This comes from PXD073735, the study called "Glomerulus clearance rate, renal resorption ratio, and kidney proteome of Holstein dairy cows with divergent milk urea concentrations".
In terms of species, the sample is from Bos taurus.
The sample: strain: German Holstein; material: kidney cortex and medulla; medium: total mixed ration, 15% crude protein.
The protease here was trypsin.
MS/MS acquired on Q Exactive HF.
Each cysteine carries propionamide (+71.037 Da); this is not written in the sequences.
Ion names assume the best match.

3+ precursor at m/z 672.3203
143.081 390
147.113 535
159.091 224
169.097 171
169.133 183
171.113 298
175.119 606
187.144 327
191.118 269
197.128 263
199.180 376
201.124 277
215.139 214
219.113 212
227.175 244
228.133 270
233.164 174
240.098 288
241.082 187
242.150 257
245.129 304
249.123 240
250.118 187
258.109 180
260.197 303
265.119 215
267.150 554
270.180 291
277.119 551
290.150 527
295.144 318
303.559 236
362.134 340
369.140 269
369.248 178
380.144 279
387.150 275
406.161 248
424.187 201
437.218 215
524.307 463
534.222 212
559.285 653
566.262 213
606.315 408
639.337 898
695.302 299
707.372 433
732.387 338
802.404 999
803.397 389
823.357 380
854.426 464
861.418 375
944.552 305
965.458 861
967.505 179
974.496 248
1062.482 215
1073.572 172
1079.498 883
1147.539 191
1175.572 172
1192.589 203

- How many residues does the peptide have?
  The peptide has 16 residues.

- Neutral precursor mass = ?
  Subtract 1.00728 from the m/z and multiply the result by 3: 2013.939 Da.

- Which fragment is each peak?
  147.11 -> y1 +K, 260.20 -> y2 +I, 524.31 -> y4 +TY, 639.34 -> y5 +D, 802.40 -> y6 +Y, 965.46 -> y7 +Y, 1079.50 -> y8 +N, 1192.59 -> y9 +I, 143.08 -> b2 +AA, 290.15 -> b3 +F, 437.22 -> b4 +F, 566.26 -> b5 +E, 695.30 -> b6 +E, 823.36 -> b7 +Q, 1062.48 -> y8-NH3, 1175.57 -> y9-NH3, 362.13 -> internal-YDT-H2O, 369.14 -> internal-EEQ-H2O, 380.14 -> internal-YDT, 387.15 -> internal-EEQ, 406.16 -> internal-FEE, 424.19 -> internal-FFE, 534.22 -> internal-FEEQ

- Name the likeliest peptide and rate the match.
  {"AAFFEEQINYYDTYIK": 0.99}

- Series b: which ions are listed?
  b2, b3, b4, b5, b6 and b7.

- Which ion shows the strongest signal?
  m/z 802.404 = y6; the last 6 residues (YDTYIK), charge 1+.